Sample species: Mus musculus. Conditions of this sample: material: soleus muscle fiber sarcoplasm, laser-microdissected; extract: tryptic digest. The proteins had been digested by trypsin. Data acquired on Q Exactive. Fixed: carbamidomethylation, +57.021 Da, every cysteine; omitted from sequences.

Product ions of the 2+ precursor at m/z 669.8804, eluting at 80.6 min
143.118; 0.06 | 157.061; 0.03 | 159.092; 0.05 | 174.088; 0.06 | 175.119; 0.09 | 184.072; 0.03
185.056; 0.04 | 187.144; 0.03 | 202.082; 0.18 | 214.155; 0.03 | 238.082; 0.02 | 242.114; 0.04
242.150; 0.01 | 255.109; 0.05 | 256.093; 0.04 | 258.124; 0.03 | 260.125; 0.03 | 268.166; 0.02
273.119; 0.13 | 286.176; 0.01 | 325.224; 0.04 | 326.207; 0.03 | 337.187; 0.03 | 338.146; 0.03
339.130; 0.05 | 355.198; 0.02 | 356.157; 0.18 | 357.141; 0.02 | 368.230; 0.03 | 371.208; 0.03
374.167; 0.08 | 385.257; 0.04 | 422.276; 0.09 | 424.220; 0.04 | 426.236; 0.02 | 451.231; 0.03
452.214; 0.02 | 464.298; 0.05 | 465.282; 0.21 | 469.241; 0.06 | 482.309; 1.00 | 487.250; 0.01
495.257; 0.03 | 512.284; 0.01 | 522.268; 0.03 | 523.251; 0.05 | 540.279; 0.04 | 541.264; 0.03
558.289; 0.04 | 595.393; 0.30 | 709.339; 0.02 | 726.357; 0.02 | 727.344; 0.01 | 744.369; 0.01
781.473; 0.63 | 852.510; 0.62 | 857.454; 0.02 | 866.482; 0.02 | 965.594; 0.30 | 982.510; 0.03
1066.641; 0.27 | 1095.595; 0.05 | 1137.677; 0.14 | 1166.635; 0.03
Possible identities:
* NSATLAWLPPLR | 99%
Share of listed intensity explained: 85%; Backbone bonds with an ion: 9 of 11; Taxon: Mus musculus; Residues whose order the peaks leave open: N1-S2, P10-L11
Fragment assignments: 482.309 (y4) | 781.473 (y6) | 852.510 (y7) | 595.393 (y5) | 965.594 (y8) | 1066.641 (y9) | 465.282 (y4-NH3) | 356.157 (b4-H2O) | 202.082 (b2) | 1137.677 (y10) | 273.119 (b3) | 175.119 (y1) | 374.167 (b4) | 469.241 (b5-H2O) | 174.088 (a2) | 255.109 (b3-H2O) | 159.092 (Imm-W) | 464.298 (y4-H2O) | 540.279 (b6-H2O) | 385.257 (y3) | 256.093 (b3-NH3) | 185.056 (b2-NH3) | 242.114 (internal-SAT-H2O) | 558.289 (b6) | 541.264 (b6-NH3) | 184.072 (b2-H2O) | 260.125 (internal-SAT) | 258.124 (internal-AW) | 368.230 (y3-NH3) | 371.208 (internal-LAW) | 268.166 (internal-ATL-H2O) | 726.357 (b7-H2O) | 857.454 (b8) | 357.141 (b4-NH3) | 286.176 (internal-ATL) | 727.344 (b7-NH3) | 487.250 (b5) | 744.369 (b7)